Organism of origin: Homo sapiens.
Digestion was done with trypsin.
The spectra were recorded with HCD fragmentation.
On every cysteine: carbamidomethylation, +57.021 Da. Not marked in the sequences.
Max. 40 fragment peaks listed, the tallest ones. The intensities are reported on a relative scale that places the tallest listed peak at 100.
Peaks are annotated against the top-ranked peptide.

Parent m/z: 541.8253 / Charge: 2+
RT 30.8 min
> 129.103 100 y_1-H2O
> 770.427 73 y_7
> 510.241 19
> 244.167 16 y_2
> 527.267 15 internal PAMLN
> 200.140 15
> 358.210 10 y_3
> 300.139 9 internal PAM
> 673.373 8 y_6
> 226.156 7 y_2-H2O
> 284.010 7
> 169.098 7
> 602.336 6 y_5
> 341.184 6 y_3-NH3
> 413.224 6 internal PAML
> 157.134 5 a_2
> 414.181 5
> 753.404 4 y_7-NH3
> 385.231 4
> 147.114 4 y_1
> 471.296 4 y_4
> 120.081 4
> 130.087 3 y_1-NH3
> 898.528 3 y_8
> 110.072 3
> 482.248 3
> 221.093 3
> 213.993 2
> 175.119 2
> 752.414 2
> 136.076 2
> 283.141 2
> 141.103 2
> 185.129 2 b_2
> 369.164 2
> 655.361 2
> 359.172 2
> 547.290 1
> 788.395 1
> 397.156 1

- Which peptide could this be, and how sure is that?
  LAKPAMLNPK
Conf.: very high, 99%
Other possibilities: n/a